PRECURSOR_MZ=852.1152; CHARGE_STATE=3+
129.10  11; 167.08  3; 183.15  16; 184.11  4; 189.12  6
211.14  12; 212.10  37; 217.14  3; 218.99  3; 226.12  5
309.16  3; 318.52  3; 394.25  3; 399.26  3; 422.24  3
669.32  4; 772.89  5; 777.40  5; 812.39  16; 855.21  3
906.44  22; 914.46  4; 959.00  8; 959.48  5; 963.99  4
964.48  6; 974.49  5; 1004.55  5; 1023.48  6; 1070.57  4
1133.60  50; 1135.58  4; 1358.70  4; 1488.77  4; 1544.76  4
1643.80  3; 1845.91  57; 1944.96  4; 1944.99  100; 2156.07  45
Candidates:
* VKPEHVSNIEPQEGPFGVPNPLVA (prob. 90%)
Molecular formula: C116H180N30O35; Intensity explained: 73%; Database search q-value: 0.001; Measured neutral mass: 2553.324 Da; Cleavage: one end was not made by the enzyme; Order taken from the database: V1-I9, P11-Q12, E13-G14, P15-G17, P19-N20, P21-L22, V23-A24
Fragment assignments: y2 at 189.12, y4 at 399.26, b9 at 1004.55, b10 at 1133.60, b12 at 1358.70, b14 at 1544.76, b14^2 at 772.89, b17 at 1845.91, b18 at 1944.99, b20 at 2156.07, b2-17 at 211.14, b17-18^2 at 914.46, b18-18^2 at 963.99, b18-17^2 at 964.48, int. PN-28 at 184.11, int. PN at 212.10, int. PQ at 226.12, int. PNP at 309.16, int. PNPL at 422.24

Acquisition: Organisms in this study: Spodoptera frugiperda and Trichoplusia ni. The sample: strain: High Five; material: cells; extract: tryptic peptides, high pH reversed-phase prefractionated; method: MaxQuant Andromeda peak list, HCD FTMS. Proteins were proteolysed with trypsin. Processing: isotope clusters collapsed and converted to charge 1; other peaks left as measured.